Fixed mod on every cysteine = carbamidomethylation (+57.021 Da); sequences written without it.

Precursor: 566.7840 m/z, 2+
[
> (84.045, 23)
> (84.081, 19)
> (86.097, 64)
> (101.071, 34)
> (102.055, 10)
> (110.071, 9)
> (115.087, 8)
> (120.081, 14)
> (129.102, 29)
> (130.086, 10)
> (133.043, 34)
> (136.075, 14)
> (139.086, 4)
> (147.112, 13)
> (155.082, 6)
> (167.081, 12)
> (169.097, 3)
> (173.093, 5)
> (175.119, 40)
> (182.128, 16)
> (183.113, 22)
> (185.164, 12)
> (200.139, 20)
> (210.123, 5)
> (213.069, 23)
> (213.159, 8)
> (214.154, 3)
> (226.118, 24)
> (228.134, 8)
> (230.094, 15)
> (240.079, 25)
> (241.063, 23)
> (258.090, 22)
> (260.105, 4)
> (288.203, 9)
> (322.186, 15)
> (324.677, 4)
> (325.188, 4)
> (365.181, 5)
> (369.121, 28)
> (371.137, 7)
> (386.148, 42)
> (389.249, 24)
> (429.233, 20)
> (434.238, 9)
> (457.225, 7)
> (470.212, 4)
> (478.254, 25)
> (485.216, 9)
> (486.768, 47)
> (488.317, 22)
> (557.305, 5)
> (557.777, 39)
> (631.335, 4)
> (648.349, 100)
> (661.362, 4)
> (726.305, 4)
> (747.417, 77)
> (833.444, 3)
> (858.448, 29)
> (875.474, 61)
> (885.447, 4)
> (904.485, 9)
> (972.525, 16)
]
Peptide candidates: {"CPQVCVTIR": "99%"}
Mods: only the fixed ones
Monoisotopic mass: 1131.5529 Da
Error: +0.5 ppm
Intensity explained: 72%
Bonds covered: 8 of 8
Protein: Uncharacterized protein (TGGT1_215220, S7W531)
Observed mass: 1131.553 Da
Fragment ions: 175.119: y1; 288.203: y2; 389.249: y3; 488.317: y4; 648.349: y5; 324.677: y5^2; 747.417: y6; 875.474: y7; 972.525: y8; 486.768: y8^2; 258.090: b2; 386.148: b3; 485.216: b4; 858.448: y7-17; 429.233: y7-18^2; 478.254: y8-17^2; 240.079: b2-18; 369.121: b3-17; 726.305: b6-18; 133.043: a1; 230.094: a2; 457.225: a4; 557.777: p-18^2; 200.139: internal QV-28; 226.118: internal PQ; 228.134: internal QV; 260.105: internal VC; 325.188: internal PQV; 84.045: imm Q-17; 86.097: imm L/I; 101.071: imm Q

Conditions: Sample from Toxoplasma gondii GT1. Toxoplasma gondii tachyzoites with the rhoptry kinase RON13 knocked down were compared with parental parasites. RON4 was immunoprecipitated and analysed by mass spectrometry to study the RON complex. The study aims to show how RON13 affects phosphorylation and invasion. The enzyme used for digestion was trypsin. Acquired on Q Exactive Plus.